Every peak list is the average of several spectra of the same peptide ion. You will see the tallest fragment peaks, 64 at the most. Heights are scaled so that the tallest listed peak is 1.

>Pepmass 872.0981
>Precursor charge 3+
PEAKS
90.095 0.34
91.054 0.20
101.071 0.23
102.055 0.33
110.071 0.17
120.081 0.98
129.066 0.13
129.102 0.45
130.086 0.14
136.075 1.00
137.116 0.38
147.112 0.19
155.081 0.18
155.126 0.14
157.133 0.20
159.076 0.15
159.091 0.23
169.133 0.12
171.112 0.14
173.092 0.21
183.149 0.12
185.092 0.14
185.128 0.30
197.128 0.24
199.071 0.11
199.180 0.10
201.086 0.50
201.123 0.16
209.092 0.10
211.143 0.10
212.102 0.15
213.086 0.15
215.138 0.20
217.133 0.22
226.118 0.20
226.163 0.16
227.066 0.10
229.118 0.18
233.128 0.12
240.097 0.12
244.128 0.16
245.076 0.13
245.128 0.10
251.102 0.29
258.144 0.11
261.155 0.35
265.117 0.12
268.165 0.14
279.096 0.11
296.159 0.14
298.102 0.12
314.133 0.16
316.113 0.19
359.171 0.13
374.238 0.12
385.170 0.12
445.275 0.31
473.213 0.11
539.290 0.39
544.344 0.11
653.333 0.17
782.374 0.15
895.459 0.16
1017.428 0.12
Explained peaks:
101.071,Q immonium
102.055,E immonium
136.075,Y immonium
137.116,y1-H2O
155.126,y1
159.076,b2
226.163,y2
258.144,b3
539.290,y5
653.333,y6
782.374,y7
895.459,y8
1017.428,b9
Likeliest peptide: SAVEQQMNELLAEYLLENPTDAK[Label:13C(6)15N(2)]
Confidence: 0.90
Molecular formula: C106[13C]6H180N26[15N]2O41S
Intensity explained: 26%
Bonds covered: 9 of 22
From protein: DNA gyrase subunit B (gyrB, P0AES6)
Protein's organism: Escherichia coli
Residues the ladder does not order: S1-A2, E4-E9, L10-L15, P19-D21

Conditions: Source species: Escherichia coli. Fragmentation was carried out by HCD.